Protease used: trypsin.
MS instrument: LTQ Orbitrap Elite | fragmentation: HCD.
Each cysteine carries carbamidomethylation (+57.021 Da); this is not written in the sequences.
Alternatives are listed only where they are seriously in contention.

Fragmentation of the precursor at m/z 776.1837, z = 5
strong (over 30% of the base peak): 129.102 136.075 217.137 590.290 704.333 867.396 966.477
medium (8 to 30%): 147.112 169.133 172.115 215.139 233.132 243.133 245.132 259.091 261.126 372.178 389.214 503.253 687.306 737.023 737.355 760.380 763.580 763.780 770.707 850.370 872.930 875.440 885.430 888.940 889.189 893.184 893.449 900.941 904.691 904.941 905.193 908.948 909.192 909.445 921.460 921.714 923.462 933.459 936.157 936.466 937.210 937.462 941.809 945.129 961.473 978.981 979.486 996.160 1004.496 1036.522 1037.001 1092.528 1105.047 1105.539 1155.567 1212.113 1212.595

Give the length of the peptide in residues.
32 residues.

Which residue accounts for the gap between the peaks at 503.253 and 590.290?
The distance between the peaks is 87.037, which fits the residue mass of serine (S), 87.032.

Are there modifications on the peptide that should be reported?
Yes. Mods: oxidation on M6.

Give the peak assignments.
129.10 [y1-H2O], 136.08 [Y immonium], 147.11 [y1], 215.14 [internal LT], 217.14 [a2], 233.13 [internal IM(ox)-CO], 243.13 [internal LE], 245.13 [b2], 259.09 [internal EE], 261.13 [internal IM(ox)], 372.18 [internal LEE], 389.21 [y3], 503.25 [y4], 590.29 [y5], 687.31 [y6-NH3], 704.33 [y6], 737.02 [y18+++], 737.36 [y18+++ isotope], 770.71 [y19+++], 850.37 [y7-NH3], 867.40 [y7], 923.46 [b23+++], 941.81 [y24+++], 966.48 [b24+++], 978.98 [y16++], 979.49 [y16++ isotope], 996.16 [y25+++], 1036.52 [y17++], 1105.05 [y18++], 1105.54 [y18++ isotope], 1155.57 [y19++], 1212.11 [y20++]

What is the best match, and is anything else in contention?
MLEEIM(ox)KYEASILTHDSSIRYLQEIYNSNNQK (85%) or M(ox)LEEIMKYEASILTHDSSIRYLQEIYNSNNQK (15%)

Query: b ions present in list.
b2, b23 and b24.

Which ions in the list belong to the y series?
y1, y3, y4, y5, y6, y7, y16, y17, y18, y19, y20, y24 and y25.

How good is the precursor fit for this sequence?
The calculated m/z equals 776.1815; accordingly, the error equals +2.9 ppm.

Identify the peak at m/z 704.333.
The m/z 704.333 peak is y6, meaning the last 6 residues (NSNNQK), charge 1+.